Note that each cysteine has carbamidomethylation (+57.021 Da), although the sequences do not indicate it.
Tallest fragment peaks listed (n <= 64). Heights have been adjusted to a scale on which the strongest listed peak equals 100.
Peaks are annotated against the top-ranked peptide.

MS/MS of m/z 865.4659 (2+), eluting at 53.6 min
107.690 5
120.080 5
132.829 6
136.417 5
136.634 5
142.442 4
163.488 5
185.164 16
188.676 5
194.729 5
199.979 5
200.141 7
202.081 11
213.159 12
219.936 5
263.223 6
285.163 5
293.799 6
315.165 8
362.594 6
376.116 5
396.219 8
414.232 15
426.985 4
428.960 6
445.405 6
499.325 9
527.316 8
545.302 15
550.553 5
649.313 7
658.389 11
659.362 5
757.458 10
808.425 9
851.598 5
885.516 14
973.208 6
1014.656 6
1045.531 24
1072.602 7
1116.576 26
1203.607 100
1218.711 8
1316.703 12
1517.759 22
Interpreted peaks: 545.302 y5 | 658.389 y6 | 757.458 y7 | 885.516 y8 | 1045.531 y9 | 1116.576 y10 | 1203.607 y11 | 1316.703 y12 | 1517.759 y14 | 213.159 b2 | 414.232 b4 | 527.316 b5 | 396.219 b4-H2O | 185.164 a2 | 499.325 a5 | 202.081 int. SN | 315.165 int. SNI
Sequence: LVSNISACQVIAEAVR (prob. 99%)
Mods: only the fixed ones | Calculated mass: 1728.9193 Da | Precursor mass error: -1.2 ppm | Matched intensity: 66% | Bond coverage: 9 of 15 | From protein: T-complex protein 1 subunit eta (CCT7, Q99832) | Residues: 22-37 | Neutral mass: 1728.917 Da

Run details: Species: Homo sapiens. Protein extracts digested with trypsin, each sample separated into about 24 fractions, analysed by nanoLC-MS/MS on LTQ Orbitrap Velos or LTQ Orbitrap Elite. Fragmentation was carried out by HCD.